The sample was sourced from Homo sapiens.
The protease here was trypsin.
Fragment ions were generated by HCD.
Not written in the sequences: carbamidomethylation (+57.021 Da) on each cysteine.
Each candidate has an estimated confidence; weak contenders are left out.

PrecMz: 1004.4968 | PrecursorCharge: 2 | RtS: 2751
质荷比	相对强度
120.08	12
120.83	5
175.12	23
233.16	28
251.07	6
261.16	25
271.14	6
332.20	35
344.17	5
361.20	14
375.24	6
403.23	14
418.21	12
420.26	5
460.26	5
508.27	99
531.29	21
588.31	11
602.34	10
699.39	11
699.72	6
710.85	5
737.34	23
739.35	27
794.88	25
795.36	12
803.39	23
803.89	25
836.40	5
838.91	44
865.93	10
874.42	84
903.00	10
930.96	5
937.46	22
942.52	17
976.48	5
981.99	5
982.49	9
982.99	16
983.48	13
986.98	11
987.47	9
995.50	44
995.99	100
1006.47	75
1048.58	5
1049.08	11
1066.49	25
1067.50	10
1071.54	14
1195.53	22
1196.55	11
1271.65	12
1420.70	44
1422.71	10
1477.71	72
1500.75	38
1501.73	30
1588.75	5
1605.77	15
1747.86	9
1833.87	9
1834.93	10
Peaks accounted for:
- 120.08: imm. F
- 175.12: y1
- 233.16: a2
- 261.16: b2
- 271.14: int AAQ
- 332.20: b3
- 344.17: y2-17
- 361.20: y2
- 375.24: a4
- 403.23: b4
- 508.27: y3
- 531.29: b5
- 588.31: b6
- 710.85: y11(2+)
- 737.34: y5
- 739.35: y12(2+)
- 794.88: y13-17(2+)
- 803.39: y13(2+)
- 803.89: y13(2+)+i
- 836.40: y6
- 838.91: y14(2+)
- 874.42: y15(2+)
- 930.96: y16(2+)
- 937.46: y7
- 942.52: b9
- 995.50: parent-18(2+)
- 995.99: parent-17(2+)
- 1066.49: y8
- 1071.54: b10
- 1195.53: y9
- 1271.65: b12
- 1420.70: y11
- 1477.71: y12
- 1500.75: b14
- 1588.75: y13-17
- 1605.77: y13
- 1747.86: y15
- 1833.87: b16
Best candidate: FIAAQGPKEETVNDFWR
P(correct): 70%
Other possibilities: FIAAQGPKQ(+0.98)ETVNDFWR (20%)
The evidence is split between these peptides.